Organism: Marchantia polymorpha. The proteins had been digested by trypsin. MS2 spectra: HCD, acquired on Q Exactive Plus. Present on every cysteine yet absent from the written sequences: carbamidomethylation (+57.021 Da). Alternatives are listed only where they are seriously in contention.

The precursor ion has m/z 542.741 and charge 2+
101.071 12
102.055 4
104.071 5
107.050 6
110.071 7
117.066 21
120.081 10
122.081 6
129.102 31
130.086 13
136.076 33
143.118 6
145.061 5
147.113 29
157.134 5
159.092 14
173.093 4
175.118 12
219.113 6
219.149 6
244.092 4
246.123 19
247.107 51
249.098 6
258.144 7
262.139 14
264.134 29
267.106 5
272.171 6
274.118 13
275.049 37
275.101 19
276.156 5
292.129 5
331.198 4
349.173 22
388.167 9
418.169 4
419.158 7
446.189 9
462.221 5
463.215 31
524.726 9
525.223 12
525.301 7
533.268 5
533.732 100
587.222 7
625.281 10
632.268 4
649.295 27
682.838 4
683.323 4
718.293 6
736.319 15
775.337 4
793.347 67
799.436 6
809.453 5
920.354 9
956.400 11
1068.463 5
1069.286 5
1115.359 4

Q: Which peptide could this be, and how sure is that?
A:
  QYGSWNSDK, very strong, 99%

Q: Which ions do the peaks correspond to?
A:
ion	m/z
p-H2O²⁺	533.73
y7	793.35
imm Y	136.08
y1-H2O	129.10
y4	463.22
y1	147.11
a2	264.13
y5	649.30
y3	349.17
int. GS-CO	117.07
b2-NH3	275.10
imm W	159.09
y2	262.14
b2-H2O	274.12
y1-NH3	130.09
a1	101.07
y8	956.40
b8-H2O	920.35
y4-NH3	446.19
y7-H2O²⁺	388.17
b4-NH3	419.16
b6-H2O	718.29
int. GS	145.06
b2	292.13
b4-H2O	418.17
y7-H2O	775.34
y5-NH3	632.27

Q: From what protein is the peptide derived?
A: Uncharacterized protein (Mp_4g10230, A0AAF6B8D8), residues 50 to 58.

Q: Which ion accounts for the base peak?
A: m/z 533.732: p-H2O²⁺, the whole peptide after loss of water.

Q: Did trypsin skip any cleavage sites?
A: The peptide contains none.

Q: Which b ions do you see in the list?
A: b2.